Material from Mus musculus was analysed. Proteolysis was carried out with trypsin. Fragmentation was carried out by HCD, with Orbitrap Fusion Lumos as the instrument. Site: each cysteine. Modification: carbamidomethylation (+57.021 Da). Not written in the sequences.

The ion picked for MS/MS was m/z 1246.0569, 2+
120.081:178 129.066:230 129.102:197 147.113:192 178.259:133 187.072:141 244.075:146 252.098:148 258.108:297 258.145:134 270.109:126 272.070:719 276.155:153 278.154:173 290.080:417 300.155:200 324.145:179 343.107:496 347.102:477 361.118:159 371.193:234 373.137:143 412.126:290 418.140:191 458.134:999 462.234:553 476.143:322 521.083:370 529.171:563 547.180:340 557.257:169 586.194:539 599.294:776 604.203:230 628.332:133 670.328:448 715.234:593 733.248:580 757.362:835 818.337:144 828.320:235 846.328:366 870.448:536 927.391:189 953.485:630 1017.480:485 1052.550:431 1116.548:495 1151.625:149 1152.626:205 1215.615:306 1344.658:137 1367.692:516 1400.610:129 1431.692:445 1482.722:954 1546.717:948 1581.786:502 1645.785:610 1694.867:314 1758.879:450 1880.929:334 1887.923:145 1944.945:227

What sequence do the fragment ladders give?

The precursor, m/z 1246.0569 with charge state 2+, has neutral mass 2490.099 Da.

y ladder as read from the C-terminus, with water plus a proton (19.018) as the base:
y1 147.113: +128.095 = K
y2 276.155: +129.042 = E
y3 462.234: +186.079 = W
y4 599.294: +137.060 = H
y5 670.328: +71.034 = A
y6 757.362: +87.034 = S
y7 870.448: +113.086 = L/I
y8 1017.480: +147.032 = M(+15.99)
y9 1116.548: +99.068 = V
y10 1215.615: +99.067 = V
y11 1344.658: +129.043 = E
y12 1431.692: +87.034 = S
y13 1546.717: +115.025 = D
y14 1645.785: +99.068 = V
y15 1758.879: +113.094 = L/I
y16 1887.923: +129.044 = E
y17 1944.945: +57.022 = G
Whole peptide (MH+) minus the last y ion: 546.16 = a gap of unknown composition

b series, N-terminal end first, starting from the mass of a proton (1.007):
b2 290.080: +289.073 = maybe C(+57.02) + E; order not shown
b3 361.118: +71.038 = A
b4 476.143: +115.025 = D
b5 547.180: +71.037 = A
b6 604.203: +57.023 = G
b7 733.248: +129.045 = E
b8 846.328: +113.080 = L/I

Combined: (289.073 Da)ADAGELVDSEVVM(+15.99)LSAHWEK. These steps give only the mass of each gap. I and L are not distinguished.

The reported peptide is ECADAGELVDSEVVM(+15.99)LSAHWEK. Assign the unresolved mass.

Gap 289.073 -> EC(+57.02) (289.073)
Whole peptide: calculated 2490.104 Da, measured 2490.099.

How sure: very strong
Fragment assignments: 129.066 int AG | 129.102 y1-H2O | 147.113 y1 | 187.072 int AD | 258.108 int ADA | 258.145 y2-H2O | 272.070 b2-H2O | 276.155 y2 | 290.080 b2 | 300.155 int GEL | 324.145 int HW | 343.107 b3-H2O | 347.102 int CAD | 361.118 b3 | 371.193 int AGEL | 373.137 int DAGE | 418.140 int CADA | 458.134 b4-H2O | 462.234 y3 | 476.143 b4 | 529.171 b5-H2O | 547.180 b5 | 586.194 b6-H2O | 599.294 y4 | 604.203 b6 | 670.328 y5 | 715.234 b7-H2O | 733.248 b7 | 757.362 y6 | 818.337 a8 | 828.320 b8-H2O | 846.328 b8 | 870.448 y7 | 927.391 b9-H2O | 953.485 y8-CH4SO | 1017.480 y8 | 1052.550 y9-CH4SO | 1116.548 y9 | 1151.625 y10-CH4SO | 1152.626 y10-CH4SO+i | 1215.615 y10 | 1344.658 y11 | 1367.692 y12-CH4SO | 1431.692 y12 | 1482.722 y13-CH4SO | 1546.717 y13 | 1581.786 y14-CH4SO | 1645.785 y14 | 1694.867 y15-CH4SO | 1758.879 y15 | 1880.929 y17-CH4SO | 1887.923 y16 | 1944.945 y17